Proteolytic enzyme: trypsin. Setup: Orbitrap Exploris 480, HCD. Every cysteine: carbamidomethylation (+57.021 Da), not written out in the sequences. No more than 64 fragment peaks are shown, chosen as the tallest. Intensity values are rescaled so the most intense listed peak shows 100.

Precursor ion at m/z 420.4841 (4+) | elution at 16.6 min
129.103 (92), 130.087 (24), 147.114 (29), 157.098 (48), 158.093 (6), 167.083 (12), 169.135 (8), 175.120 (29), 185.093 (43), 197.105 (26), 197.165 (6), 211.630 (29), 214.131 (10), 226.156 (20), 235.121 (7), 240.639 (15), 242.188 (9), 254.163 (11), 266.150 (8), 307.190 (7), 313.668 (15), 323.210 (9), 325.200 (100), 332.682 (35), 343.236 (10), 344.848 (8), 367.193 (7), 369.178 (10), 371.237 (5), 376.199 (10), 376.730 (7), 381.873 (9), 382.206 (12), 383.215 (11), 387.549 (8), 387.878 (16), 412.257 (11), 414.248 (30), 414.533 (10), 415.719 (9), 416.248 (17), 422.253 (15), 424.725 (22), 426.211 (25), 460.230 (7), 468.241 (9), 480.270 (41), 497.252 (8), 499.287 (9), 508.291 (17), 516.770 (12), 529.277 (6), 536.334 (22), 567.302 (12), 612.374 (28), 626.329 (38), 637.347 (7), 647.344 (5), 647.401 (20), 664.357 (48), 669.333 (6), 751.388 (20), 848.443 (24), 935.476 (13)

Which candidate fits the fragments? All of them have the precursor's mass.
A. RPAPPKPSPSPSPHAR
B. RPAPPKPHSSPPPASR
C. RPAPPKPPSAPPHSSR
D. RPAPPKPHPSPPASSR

Answer: A

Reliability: 99%
Ion assignments: {"y1": 175.120, "y3": 383.215, "y4": 480.270, "y4^2+": 240.639, "y5": 567.302, "y6": 664.357, "y6^2+": 332.682, "y7": 751.388, "y7^2+": 376.199, "y8": 848.443, "y8^2+": 424.725, "y9": 935.476, "y9^2+": 468.241, "y10^2+": 516.770, "y10^3+": 344.848, "y11^3+": 387.549, "b2": 254.163, "b3": 325.200, "b4": 422.253, "b4^2+": 211.630, "b6": 647.401, "b8^2+": 416.248, "b10^2+": 508.291, "y1-NH3": 158.093, "y7-H2O^2+": 367.193, "y8-H2O^2+": 415.719, "b3-H2O": 307.190, "b10-H2O^2+": 499.287, "internal PS-CO": 157.098, "internal PS-H2O": 167.083, "internal PS": 185.093, "internal PK": 226.156, "internal PH": 235.121, "internal PAP": 266.150, "internal PPK": 323.210, "internal PSPS": 369.178}